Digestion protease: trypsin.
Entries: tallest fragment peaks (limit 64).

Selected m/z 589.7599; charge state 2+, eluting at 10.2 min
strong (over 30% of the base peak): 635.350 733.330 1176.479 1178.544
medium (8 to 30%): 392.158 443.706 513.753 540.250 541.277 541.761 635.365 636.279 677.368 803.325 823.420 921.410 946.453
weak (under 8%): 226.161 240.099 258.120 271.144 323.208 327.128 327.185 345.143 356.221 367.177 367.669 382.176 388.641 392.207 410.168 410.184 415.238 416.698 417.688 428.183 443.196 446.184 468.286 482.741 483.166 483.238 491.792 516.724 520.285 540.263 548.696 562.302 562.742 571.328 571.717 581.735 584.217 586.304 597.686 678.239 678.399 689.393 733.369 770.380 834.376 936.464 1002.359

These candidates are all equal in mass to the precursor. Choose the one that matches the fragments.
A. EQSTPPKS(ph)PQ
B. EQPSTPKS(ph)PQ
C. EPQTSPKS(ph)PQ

A, peptide EQSTPPKS(ph)PQ. b and y ions matched to peaks: 8 for A, 3 for B and 2 for C.

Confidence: 0.99
Annotated peaks:
* 733.330 = y6
* 635.350 = y6-H3PO4
* 636.279 = y5
* 823.420 = y8-H3PO4
* 921.410 = y8
* 516.724 = b9++
* 417.688 = y7++
* 327.128 = b3-H2O
* 428.183 = b4-H2O
* 834.376 = y7
* 240.099 = b2-H2O
* 323.208 = int(PPK)
* 345.143 = b3
* 446.184 = b4